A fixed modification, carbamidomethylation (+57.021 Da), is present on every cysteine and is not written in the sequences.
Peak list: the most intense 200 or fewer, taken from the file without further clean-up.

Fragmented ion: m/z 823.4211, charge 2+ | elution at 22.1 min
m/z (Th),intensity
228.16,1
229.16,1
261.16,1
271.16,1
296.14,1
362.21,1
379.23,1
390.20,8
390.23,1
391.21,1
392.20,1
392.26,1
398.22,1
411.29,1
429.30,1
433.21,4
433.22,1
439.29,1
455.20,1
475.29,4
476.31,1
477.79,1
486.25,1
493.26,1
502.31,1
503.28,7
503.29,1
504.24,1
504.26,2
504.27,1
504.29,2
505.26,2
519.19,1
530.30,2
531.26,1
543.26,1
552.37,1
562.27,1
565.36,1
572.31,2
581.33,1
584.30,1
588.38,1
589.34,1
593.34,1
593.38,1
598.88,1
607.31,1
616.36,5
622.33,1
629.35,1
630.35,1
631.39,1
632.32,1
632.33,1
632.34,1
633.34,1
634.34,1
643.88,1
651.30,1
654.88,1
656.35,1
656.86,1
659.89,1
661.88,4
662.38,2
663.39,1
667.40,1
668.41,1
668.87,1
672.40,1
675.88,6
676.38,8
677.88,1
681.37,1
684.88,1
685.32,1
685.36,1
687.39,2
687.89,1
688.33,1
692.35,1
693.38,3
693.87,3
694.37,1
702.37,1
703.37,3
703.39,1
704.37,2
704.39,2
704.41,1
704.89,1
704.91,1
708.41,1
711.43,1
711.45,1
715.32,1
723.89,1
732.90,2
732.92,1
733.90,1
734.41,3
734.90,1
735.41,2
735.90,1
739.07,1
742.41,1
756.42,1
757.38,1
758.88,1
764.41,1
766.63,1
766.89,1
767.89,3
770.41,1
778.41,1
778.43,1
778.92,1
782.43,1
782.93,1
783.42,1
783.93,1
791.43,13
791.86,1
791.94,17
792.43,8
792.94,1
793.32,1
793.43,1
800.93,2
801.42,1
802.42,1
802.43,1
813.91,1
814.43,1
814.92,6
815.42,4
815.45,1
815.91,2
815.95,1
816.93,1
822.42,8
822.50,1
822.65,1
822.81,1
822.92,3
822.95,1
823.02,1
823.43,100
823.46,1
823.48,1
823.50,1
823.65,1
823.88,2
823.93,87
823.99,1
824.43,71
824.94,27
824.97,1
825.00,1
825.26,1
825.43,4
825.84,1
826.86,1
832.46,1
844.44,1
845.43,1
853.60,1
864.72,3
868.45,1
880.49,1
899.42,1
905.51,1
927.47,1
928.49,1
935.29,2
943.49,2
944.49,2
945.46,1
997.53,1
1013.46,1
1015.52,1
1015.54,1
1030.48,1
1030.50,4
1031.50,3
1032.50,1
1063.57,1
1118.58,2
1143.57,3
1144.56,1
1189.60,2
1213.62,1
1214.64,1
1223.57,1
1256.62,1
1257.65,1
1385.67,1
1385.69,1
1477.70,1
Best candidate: IM[Oxidation]ELINNVAKAHGGY (confidence 99%)
Modifications: oxidation on M2
Elemental formula: C72H116N20O22S
Calculated monoisotopic mass: 1644.8294 Da
Share of listed intensity explained: 12%
Backbone bonds with an ion: 11 of 14
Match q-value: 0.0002
Ion assignments:
- y3, 296.14
- y4, 433.21
- y5, 504.26
- y6, 632.33
- y7, 703.37
- y10, 1030.50
- y11, 1143.57
- y13, 1385.69
- y13^2, 693.38
- b2, 261.16
- b3, 390.20
- b4, 503.28
- b5, 616.36
- b7, 844.44
- b8, 943.49
- b11, 1213.62
- b12^2, 675.88
- b14^2, 732.90
- y9-NH3, 899.42
- y10-NH3, 1013.46
- b9-NH3, 997.53
- a3, 362.21
- a4, 475.29
- a5, 588.38
- a6, 702.37
- b8 M+1, 944.49
- y10 M+1, 1031.50
- y11 M+1, 1144.56
- b11 M+1, 1214.64

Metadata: Derived from Homo sapiens. Sample conditions: material: neural retina; clinical group: healthy (no visual impairment). Cleaved with chymotrypsin. The mass spectrometer was timsTOF Pro 2. Low-resolution MS/MS; allow 0.5 m/z on fragment masses.